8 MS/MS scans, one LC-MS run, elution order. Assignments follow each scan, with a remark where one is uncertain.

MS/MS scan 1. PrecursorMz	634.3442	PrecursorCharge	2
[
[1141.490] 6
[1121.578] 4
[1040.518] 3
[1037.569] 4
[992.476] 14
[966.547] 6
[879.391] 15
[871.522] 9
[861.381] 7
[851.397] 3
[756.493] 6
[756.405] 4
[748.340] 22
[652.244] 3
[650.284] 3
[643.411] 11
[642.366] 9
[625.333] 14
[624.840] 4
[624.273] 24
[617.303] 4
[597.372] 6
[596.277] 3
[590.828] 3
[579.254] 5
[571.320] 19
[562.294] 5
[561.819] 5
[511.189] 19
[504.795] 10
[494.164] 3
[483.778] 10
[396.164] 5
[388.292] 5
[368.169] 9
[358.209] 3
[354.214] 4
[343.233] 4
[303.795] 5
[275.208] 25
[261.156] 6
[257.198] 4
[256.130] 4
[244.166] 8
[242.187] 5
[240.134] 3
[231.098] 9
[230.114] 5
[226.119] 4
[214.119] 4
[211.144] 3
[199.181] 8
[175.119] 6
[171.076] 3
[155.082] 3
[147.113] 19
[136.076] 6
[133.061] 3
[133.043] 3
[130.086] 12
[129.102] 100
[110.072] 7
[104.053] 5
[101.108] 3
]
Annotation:
| m/z | ion |
|---|---|
| 147.113 | y1 |
| 275.208 | y2 |
| 388.292 | y3 |
| 643.411 | y6 |
| 756.493 | y7 |
| 871.522 | y8 |
| 504.795 | y9++ |
| 561.819 | y10++ |
| 396.164 | b4 |
| 511.189 | b5 |
| 624.273 | b6 |
| 879.391 | b9 |
| 992.476 | b10 |
| 129.102 | y1-H2O |
| 130.086 | y1-NH3 |
| 257.198 | y2-H2O |
| 494.164 | b5-NH3 |
| 861.381 | b9-H2O |
| 368.169 | a4 |
| 596.277 | a6 |
| 851.397 | a9 |
| 624.840 | p-H2O++ |
| 625.333 | p-NH3++ |
| 256.130 | internal PSA |
| 101.108 | imm K |
| 110.072 | imm H |
Best hit: SGNHDLPSAIKK isolated at M+1, probability 99%
Residues whose order the peaks leave open: S1-G2, P7-A9

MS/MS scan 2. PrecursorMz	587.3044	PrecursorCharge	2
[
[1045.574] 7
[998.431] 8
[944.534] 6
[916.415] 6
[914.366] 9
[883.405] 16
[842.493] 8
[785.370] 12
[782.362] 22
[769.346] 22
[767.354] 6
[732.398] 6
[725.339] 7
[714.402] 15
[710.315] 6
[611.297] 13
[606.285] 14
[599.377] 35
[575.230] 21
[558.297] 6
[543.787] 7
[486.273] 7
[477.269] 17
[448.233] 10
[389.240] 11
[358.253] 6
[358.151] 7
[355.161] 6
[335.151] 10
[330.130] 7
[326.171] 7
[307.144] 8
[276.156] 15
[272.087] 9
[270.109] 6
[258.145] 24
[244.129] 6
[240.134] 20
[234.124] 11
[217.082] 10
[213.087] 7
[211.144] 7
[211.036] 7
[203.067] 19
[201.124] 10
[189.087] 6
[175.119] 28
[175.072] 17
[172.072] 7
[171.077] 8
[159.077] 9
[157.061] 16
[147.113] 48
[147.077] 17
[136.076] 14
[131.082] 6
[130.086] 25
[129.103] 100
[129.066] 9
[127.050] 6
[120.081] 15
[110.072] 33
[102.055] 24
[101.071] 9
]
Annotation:
| m/z | ion |
|---|---|
| 147.113 | y1 |
| 276.156 | y2 |
| 389.240 | y3 |
| 599.377 | y5 |
| 714.402 | y6 |
| 842.493 | y7 |
| 486.273 | y8++ |
| 543.787 | y9++ |
| 203.067 | b2 |
| 575.230 | b5 |
| 785.370 | b7 |
| 129.103 | y1-H2O |
| 130.086 | y1-NH3 |
| 258.145 | y2-H2O |
| 477.269 | y8-H2O++ |
| 767.354 | b7-H2O |
| 175.072 | a2 |
| 326.171 | internal DPL |
| 102.055 | imm E |
Best hit: SDEKDPLLEK, probability 99%
Mass error: +1.5 ppm; Peptide ends: one end was not made by the enzyme; Residues whose order the peaks leave open: P6-L7

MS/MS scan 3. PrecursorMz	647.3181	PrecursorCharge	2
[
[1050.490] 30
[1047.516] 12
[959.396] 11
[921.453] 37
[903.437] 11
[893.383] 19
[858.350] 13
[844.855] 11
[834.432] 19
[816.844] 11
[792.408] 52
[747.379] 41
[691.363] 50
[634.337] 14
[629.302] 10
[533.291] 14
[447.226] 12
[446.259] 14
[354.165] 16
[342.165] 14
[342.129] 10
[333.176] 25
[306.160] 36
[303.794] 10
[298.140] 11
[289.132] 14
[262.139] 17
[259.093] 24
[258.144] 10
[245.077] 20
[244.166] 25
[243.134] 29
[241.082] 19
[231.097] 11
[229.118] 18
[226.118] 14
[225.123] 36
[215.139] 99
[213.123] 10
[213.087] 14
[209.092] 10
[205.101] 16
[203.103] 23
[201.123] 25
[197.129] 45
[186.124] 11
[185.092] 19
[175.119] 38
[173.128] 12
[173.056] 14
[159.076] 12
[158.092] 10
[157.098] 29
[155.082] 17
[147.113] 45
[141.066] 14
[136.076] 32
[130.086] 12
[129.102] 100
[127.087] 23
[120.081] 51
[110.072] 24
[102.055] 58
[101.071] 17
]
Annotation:
| m/z | ion |
|---|---|
| 147.113 | y1 |
| 262.139 | y2 |
| 333.176 | y3 |
| 446.259 | y4 |
| 533.291 | y5 |
| 634.337 | y6 |
| 691.363 | y7 |
| 792.408 | y8 |
| 921.453 | y9 |
| 1050.490 | y10 |
| 243.134 | b2 |
| 129.102 | y1-H2O |
| 130.086 | y1-NH3 |
| 903.437 | y9-H2O |
| 225.123 | b2-H2O |
| 354.165 | b3-H2O |
| 102.055 | a1 |
| 215.139 | a2 |
Best hit: ELEETGTSLADK isolated at M+1, probability 99%
Residues whose order the peaks leave open: E1-L2

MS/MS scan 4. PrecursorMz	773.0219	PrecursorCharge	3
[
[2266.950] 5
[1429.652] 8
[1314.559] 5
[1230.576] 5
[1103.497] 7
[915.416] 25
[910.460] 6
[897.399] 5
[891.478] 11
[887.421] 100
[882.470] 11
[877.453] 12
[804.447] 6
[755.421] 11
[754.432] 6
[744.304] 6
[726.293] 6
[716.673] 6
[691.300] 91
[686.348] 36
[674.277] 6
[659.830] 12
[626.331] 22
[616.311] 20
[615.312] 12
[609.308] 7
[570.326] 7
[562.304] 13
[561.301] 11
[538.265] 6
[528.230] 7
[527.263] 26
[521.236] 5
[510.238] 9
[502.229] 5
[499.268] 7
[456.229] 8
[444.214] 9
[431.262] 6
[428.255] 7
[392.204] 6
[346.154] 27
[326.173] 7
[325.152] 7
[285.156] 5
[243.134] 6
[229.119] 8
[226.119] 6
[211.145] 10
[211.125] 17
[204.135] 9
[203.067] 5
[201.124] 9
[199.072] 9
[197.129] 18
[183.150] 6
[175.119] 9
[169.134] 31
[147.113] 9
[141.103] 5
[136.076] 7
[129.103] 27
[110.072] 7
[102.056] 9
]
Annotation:
| m/z | ion |
|---|---|
| 175.119 | y1 |
| 691.300 | y5 |
| 346.154 | y5++ |
| 887.421 | y7 |
| 444.214 | y7++ |
| 1103.497 | y9 |
| 502.229 | b5 |
| 615.312 | b6 |
| 686.348 | b7 |
| 392.204 | b8++ |
| 882.470 | b9 |
| 1429.652 | b14 |
| 674.277 | y5-NH3 |
| 326.173 | internal PVE |
| 456.229 | internal VPMQ |
| 528.230 | internal PVESD |
| 102.056 | imm E |
| 616.311 | b6 isotope |
Best hit: GSNKDIAPVESDSEPVPMQC[+57.0215]R isolated at M+1, probability 90%
Residues whose order the peaks leave open: G1-D5, E10-D12, S13-E14, P15-V16, P17-C20

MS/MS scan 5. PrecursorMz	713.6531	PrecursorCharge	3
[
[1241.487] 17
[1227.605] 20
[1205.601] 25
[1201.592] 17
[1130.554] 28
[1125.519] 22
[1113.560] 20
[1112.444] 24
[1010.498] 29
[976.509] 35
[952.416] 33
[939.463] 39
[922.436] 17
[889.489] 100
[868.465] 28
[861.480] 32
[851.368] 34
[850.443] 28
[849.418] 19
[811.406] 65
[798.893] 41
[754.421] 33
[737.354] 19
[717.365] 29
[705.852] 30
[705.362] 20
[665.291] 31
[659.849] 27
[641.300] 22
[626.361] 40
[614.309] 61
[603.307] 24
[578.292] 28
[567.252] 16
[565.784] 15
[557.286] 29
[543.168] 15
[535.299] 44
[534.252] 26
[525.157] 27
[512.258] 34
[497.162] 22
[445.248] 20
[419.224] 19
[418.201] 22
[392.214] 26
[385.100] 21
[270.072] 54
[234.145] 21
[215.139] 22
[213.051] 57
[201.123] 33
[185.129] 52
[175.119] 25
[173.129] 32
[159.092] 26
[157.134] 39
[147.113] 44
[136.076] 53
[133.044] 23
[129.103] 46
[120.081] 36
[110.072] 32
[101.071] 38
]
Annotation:
| m/z | ion |
|---|---|
| 147.113 | y1 |
| 535.299 | y5 |
| 889.489 | y8 |
| 445.248 | y8++ |
| 1205.601 | y11 |
| 603.307 | y11++ |
| 659.849 | y12++ |
| 717.365 | y13++ |
| 798.893 | y14++ |
| 849.418 | y15++ |
| 213.051 | b2 |
| 270.072 | b3 |
| 385.100 | b4 |
| 543.168 | b6 |
| 129.103 | y1-H2O |
| 525.157 | b6-H2O |
| 110.072 | imm H |
| 133.044 | imm C(cam) |
| 136.076 | imm Y |
Best hit: DN[-17.0265]GDGTYDIGC[+57.0215]VPKEPGPHK, probability 75%

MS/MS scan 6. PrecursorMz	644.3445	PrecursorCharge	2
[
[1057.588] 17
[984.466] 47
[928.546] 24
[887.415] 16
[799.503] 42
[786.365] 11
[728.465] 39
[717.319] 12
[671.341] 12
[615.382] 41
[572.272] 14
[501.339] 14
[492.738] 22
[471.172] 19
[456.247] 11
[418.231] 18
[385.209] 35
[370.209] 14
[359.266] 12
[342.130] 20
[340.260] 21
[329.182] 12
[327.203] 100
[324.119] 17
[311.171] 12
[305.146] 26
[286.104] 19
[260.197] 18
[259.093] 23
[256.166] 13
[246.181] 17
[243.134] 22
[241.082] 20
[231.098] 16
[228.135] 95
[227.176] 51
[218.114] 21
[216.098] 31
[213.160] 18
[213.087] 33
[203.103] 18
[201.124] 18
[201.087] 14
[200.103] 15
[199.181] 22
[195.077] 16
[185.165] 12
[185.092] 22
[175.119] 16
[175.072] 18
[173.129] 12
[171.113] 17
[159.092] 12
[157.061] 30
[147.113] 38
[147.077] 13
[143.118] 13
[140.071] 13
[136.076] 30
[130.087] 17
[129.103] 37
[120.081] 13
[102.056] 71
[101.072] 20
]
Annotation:
| m/z | ion |
|---|---|
| 147.113 | y1 |
| 246.181 | y2 |
| 359.266 | y3 |
| 501.339 | y5 |
| 615.382 | y6 |
| 728.465 | y7 |
| 799.503 | y8 |
| 928.546 | y9 |
| 1057.588 | y10 |
| 231.098 | b2 |
| 129.103 | y1-H2O |
| 130.087 | y1-NH3 |
| 213.087 | b2-H2O |
| 342.130 | b3-H2O |
| 471.172 | b4-H2O |
| 102.056 | a1 |
| 203.103 | a2 |
| 256.166 | internal AAL |
| 370.209 | internal ALNA |
Best hit: ETEEALNAALVK, probability 99%
Mass error: +2.1 ppm; Peptide ends: one end was not made by the enzyme; Residues whose order the peaks leave open: E1-T2

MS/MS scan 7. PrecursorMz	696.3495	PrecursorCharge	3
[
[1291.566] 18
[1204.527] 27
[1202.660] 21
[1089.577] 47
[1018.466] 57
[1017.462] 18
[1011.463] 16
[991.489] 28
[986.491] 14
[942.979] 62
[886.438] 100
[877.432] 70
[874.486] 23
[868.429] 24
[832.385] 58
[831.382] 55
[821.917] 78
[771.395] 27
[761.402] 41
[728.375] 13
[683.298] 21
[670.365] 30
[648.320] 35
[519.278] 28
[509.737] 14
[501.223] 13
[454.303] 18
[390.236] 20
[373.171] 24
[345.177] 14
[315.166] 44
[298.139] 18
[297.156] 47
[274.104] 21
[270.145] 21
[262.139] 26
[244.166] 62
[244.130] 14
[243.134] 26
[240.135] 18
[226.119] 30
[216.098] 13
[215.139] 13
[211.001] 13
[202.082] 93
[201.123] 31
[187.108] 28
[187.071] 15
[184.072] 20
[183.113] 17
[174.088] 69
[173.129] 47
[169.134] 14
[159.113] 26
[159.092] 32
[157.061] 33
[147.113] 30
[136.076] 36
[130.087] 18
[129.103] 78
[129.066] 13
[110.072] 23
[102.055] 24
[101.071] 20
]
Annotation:
| m/z | ion |
|---|---|
| 147.113 | y1 |
| 262.139 | y2 |
| 390.236 | y3 |
| 519.278 | y4 |
| 648.320 | y5 |
| 761.402 | y6 |
| 874.486 | y7 |
| 1089.577 | y9 |
| 1202.660 | y10 |
| 670.365 | y11++ |
| 771.395 | y13++ |
| 821.917 | y14++ |
| 886.438 | y15++ |
| 942.979 | y16++ |
| 986.491 | y17++ |
| 202.082 | b2 |
| 315.166 | b3 |
| 129.103 | y1-H2O |
| 130.087 | y1-NH3 |
| 244.130 | y2-H2O |
| 187.108 | y3-NH3++ |
| 877.432 | y15-H2O++ |
| 184.072 | b2-H2O |
| 297.156 | b3-H2O |
| 298.139 | b3-NH3 |
| 174.088 | a2 |
| 173.129 | internal SI-CO |
| 183.113 | internal SI-H2O |
| 201.123 | internal SI |
| 215.139 | internal IE-CO |
| 216.098 | internal SQ |
| 243.134 | internal IE |
| 373.171 | internal EKD |
| 101.071 | imm Q |
| 102.055 | imm E |
| 110.072 | imm H |
Best hit: NSIETSDHLSQLLEEKDK isolated at M+1, probability 99%
Residues whose order the peaks leave open: S6-D7, S10-Q11

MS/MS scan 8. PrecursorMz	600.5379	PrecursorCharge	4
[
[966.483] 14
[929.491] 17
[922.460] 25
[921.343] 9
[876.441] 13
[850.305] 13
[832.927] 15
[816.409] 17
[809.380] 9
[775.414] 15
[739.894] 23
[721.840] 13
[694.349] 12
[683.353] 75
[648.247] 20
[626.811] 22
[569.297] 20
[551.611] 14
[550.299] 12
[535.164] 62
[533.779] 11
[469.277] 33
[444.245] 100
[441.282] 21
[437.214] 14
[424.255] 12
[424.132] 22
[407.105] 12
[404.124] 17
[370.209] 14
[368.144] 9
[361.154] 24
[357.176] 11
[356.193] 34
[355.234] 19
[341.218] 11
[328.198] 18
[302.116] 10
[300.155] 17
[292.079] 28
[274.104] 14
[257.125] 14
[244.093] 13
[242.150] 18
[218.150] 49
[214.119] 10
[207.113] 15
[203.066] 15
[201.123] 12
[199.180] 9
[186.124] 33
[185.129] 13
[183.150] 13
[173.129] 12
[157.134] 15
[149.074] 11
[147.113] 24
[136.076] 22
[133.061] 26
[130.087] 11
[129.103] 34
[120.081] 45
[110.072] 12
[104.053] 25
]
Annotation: no ion series assigned
Best hit: no reliable match

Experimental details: The sample was sourced from Actinia fragacea. Conditions of this sample: extract: SDT buffer protein extract, trypsin digest. The protease here was trypsin. Fragmentation: HCD; instrument: Q Exactive HF.